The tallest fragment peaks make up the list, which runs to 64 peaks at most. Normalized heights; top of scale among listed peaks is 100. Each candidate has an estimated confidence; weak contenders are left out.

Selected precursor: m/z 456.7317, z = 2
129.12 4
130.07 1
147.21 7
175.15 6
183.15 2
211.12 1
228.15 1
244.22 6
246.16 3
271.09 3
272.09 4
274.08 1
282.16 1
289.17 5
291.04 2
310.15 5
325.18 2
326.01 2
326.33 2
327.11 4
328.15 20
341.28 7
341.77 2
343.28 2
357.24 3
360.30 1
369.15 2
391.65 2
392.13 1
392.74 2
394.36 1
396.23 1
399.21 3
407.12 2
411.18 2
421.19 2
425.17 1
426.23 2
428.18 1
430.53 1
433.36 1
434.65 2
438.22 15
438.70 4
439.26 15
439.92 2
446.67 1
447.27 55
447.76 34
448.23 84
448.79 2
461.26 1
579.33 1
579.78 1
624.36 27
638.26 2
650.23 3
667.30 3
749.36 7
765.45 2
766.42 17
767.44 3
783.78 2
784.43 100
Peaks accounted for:
147.21 → y1 +K
246.16 → y2 +V
624.36 → y5 +YTN
784.43 → y6 +C[+57.0215]
289.17 → b2 +KC[+57.0215]
667.30 → b5 +YTN
766.42 → b6 +V
129.12 → y1-H2O
343.28 → y3-NH3
271.09 → b2-H2O
272.09 → b2-NH3
650.23 → b5-NH3
749.36 → b6-NH3
448.23 → prec-H2O++
Peptide candidates: {"KC[+57.0215]YTNVK": "firm"}
Elemental formula: C39H65N11O12S
Precursor mass error: -5.1 ppm
Share of listed intensity explained: 53%
Bonds covered: 4 of 6
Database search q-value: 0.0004
Protein: Major facilitator superfamily (MFS) profile domain-containing protein (AB1Y20_020884, A0AB34JYI1)
Residues: 40-46
Protein's organism: Prymnesium parvum
Precursor neutral mass: 911.449 Da

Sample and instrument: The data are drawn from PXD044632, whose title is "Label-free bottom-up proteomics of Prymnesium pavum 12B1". Species sampled: Prymnesium parvum. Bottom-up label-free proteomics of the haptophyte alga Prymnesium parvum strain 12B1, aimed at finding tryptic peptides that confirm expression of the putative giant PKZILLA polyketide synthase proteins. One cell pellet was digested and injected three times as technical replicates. Conditions of this sample: strain: 12B1; material: lyophilized cell pellet; extract: tryptic peptides (urea/SDS lysate). Enzyme: trypsin. The spectra come from Orbitrap Fusion, and fragmentation was by CID. The fragment scans are low resolution (about ±0.5 m/z).